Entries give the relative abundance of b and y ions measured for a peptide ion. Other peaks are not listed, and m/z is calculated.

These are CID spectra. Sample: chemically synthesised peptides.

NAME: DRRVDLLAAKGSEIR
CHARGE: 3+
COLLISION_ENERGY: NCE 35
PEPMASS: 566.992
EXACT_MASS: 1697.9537
M/Z|intensity|label
175.1190|30|y1
214.6219|10|b3++
264.1561|50|b4++
272.1353|20|b2
288.2030|350|y2
321.6695|280|b5++
345.2007|10|y6++
378.2116|20|b6++
416.2378|20|y8++
417.2456|20|y3
434.7536|70|b7++
470.2722|70|b8++
472.7798|20|y9++
504.2776|30|y4
505.7907|60|b9++
527.3049|30|b4
529.3218|680|y10++
561.2991|1000|y5
598.3489|10|b11++
642.3318|30|b5
689.3940|70|y6
706.3862|630|b13++
714.4201|30|y13++
760.4312|40|y7
762.9283|40|b14++
831.4683|40|y8
944.5524|20|y9
1057.6365|130|y10
END

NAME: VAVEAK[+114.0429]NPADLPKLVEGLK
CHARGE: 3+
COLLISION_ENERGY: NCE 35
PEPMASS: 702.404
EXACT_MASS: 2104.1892
M/Z|intensity|label
270.1812|38|b3
317.2183|51|y3
356.7030|13|b6++
393.7578|13|y7++
399.2238|38|b4
413.7245|13|b7++
442.2842|77|y8++
446.2609|38|y4
470.2609|51|b5
498.8262|231|y9++
545.3293|38|y5
555.2829|26|b10++
556.3397|38|y10++
591.8583|38|y11++
611.8250|26|b11++
640.3846|333|y12++
658.4134|90|y6
660.3513|38|b12++
712.3988|51|b6
780.9409|26|b14++
786.5084|26|y7
818.4750|513|y14++
826.4418|64|b7
830.4750|26|b15++
853.9936|821|y15++
883.5612|167|y8
894.9963|38|b16++
918.5149|1000|y16++
923.4945|38|b8
968.0491|218|y17++
980.0491|38|b18++
996.6452|90|y9
1003.5677|51|y18++
1109.5586|51|b10
1111.6721|51|y10
1222.6426|26|b11
1279.7620|38|y12
END

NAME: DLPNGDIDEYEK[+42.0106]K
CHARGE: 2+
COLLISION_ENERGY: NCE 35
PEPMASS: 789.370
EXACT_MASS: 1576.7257
M/Z|intensity|label
317.2183|10|y2
609.3243|20|y4
612.2624|10|b6
675.3146|1000|y11++
725.3464|20|b7
731.8566|10|y12++
738.3668|20|y5
853.3938|40|y6
966.4778|20|y7
969.4160|10|b9
1081.5048|10|y8
1138.5262|20|y9
1349.6219|20|y11
1431.6274|10|b12
END

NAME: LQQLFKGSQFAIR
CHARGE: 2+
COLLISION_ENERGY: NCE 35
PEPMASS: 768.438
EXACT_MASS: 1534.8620
M/Z|intensity|label
242.1499|80|b2
288.2030|10|y2
359.2401|40|y3
370.2085|160|b3
389.7140|60|y7++
453.7614|20|y8++
483.2926|110|b4
506.3085|70|y4
527.2957|10|y9++
583.8376|30|y10++
624.8404|20|b11++
630.3610|160|b5
634.3671|70|y5
647.8669|380|y11++
681.3824|20|b12++
711.8962|110|y12++
721.3992|160|y6
758.4559|100|b6
778.4206|1000|y7
815.4774|60|b7
902.5094|40|b8
906.5156|610|y8
1030.5680|40|b9
1053.5840|650|y9
1166.6681|310|y10
1177.6365|30|b10
1248.6736|30|b11
1294.7267|220|y11
1361.7576|80|b12
END

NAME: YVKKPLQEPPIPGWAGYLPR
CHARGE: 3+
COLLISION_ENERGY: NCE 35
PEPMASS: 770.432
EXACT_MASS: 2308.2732
M/Z|intensity|label
263.1390|25|b2
272.1717|25|y2
365.2365|13|b6++
385.2558|25|y3
391.2340|25|b3
431.7321|13|y7++
493.7871|51|b8++
508.7693|595|y9++
519.3289|76|b4
542.3135|51|b9++
548.3191|38|y4
565.3113|51|y10++
590.8398|38|b10++
605.3406|203|y5
613.8376|38|y11++
616.3817|51|b5
647.3819|962|b11++
662.3641|1000|y12++
676.3777|215|y6
695.9083|89|b12++
724.4190|101|b13++
726.8853|89|y13++
729.4658|127|b6
790.9146|25|y14++
817.4587|127|b14++
847.4567|38|y15++
852.9772|63|b15++
857.5244|89|b7
862.4570|76|y7
881.4880|38|b16++
895.9830|190|y16++
919.4785|101|y8
960.0305|114|y17++
963.0197|38|b17++
986.5670|342|b8
1016.5312|874|y9
1019.5616|101|b18++
1024.0780|139|y18++
1068.0880|38|b19++
1083.6198|25|b9
1129.6152|25|y10
1226.6681|51|y11
1293.7566|266|b11
1323.7208|51|y12
END

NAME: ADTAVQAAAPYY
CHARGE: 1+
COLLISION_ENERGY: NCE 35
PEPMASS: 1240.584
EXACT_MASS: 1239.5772
M/Z|intensity|label
442.1973|20|y3
513.2344|10|y4
586.2831|10|b6
655.3086|10|y6
657.3203|50|b7
728.3574|150|b8
783.3672|40|y7
799.3945|1000|b9
896.4472|10|b10
1059.5105|150|b11
END

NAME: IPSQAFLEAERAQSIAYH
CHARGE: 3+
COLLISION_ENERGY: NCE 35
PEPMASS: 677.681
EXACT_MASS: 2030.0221
M/Z|intensity|label
319.1401|59|y2
390.1772|59|y3
426.2347|29|b4
473.2487|59|y8++
497.2718|59|b5
503.2613|29|y4
573.2885|235|y10++
590.2933|59|y5
637.8098|206|y11++
644.3402|88|b6
657.3461|88|b12++
694.3519|206|y12++
718.3519|59|y6
721.3754|59|b13++
757.4243|59|b7
764.8914|59|b14++
767.8860|529|y13++
789.3890|29|y7
803.4046|588|y14++
821.4334|59|b15++
856.9520|147|b16++
867.4339|265|y15++
886.4669|59|b8
910.9500|1000|y16++
938.4836|147|b17++
959.4763|471|y17++
END

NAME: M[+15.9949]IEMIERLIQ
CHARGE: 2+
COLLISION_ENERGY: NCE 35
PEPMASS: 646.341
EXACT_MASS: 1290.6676
M/Z|intensity|label
260.1605|110|y2
261.1267|70|b2
373.2445|40|y3
390.1693|100|b3
460.2224|100|b7++
516.7645|500|b8++
521.2098|80|b4
529.3456|100|y4
572.8234|320|y9++
634.2939|120|b5
658.3882|160|y5
763.3365|60|b6
771.4723|120|y6
902.5128|140|y7
919.4376|230|b7
1031.5554|160|y8
1032.5216|550|b8
1144.6394|40|y9
1145.6057|1000|b9
END

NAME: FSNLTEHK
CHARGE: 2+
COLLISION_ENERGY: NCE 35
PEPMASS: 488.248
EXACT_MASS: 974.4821
M/Z|intensity|label
147.1128|80|y1
235.1077|280|b2
257.6346|30|y4++
284.1717|230|y2
314.1767|30|y5++
349.1506|230|b3
371.1981|430|y6++
413.2143|160|y3
414.7141|570|y7++
415.1956|220|b7++
462.2347|240|b4
514.2620|940|y4
563.2824|40|b5
627.3461|650|y5
692.3250|70|b6
741.3890|1000|y6
828.4210|330|y7
829.3839|440|b7
END

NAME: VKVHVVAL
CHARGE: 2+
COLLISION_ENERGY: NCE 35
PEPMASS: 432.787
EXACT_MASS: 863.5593
M/Z|intensity|label
132.1019|90|y1
203.1390|360|y2
228.1707|100|b2
282.1868|20|b5++
302.2074|70|y3
319.2052|10|y6++
327.2391|50|b3
331.7210|160|b6++
367.2396|1000|b7++
383.2527|110|y7++
401.2758|110|y4
464.2980|200|b4
538.3348|100|y5
563.3664|250|b5
637.4032|260|y6
662.4348|620|b6
733.4719|250|b7
765.4981|40|y7
END

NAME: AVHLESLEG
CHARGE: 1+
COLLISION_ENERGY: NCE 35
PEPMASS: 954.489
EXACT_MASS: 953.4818
M/Z|intensity|label
308.1717|20|b3
421.2558|60|b4
550.2984|170|b5
637.3304|160|b6
647.3246|10|y6
750.4145|470|b7
784.3835|130|y7
879.4570|1000|b8
END

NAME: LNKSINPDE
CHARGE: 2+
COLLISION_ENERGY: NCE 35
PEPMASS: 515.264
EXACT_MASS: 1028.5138
M/Z|intensity|label
228.1343|80|b2
263.0874|40|y2
356.2292|40|b3
360.1401|1000|y3
384.2242|10|b7++
401.7007|990|y7++
441.7376|300|b8++
443.2613|50|b4
474.1831|490|y4
556.3453|360|b5
587.2672|120|y5
670.3882|1000|b6
674.2991|90|y6
767.4410|30|b7
802.3941|350|y7
882.4680|150|b8
916.4371|70|y8
END